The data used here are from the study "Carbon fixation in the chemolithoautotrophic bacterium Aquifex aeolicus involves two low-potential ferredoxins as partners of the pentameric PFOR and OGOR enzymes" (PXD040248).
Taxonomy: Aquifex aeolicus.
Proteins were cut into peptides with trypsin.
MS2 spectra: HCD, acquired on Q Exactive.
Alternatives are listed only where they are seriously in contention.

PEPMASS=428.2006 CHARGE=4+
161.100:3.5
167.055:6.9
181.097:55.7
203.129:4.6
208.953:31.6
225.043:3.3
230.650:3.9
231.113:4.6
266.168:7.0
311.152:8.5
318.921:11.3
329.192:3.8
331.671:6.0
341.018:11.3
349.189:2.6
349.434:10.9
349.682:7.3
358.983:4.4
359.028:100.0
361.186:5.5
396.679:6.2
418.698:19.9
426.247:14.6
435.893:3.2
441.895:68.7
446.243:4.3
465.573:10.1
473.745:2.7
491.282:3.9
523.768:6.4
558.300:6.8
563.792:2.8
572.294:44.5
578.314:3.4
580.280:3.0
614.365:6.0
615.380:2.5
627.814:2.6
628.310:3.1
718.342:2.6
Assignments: 181.097 (y(3)(2+)); 361.186 (y(3))
Call: SARNQVRNM[+15.9949]M[+15.9949]EEGR
Conf.: 0.60
Other contenders: none
Precursor neutral mass: 1708.773 Da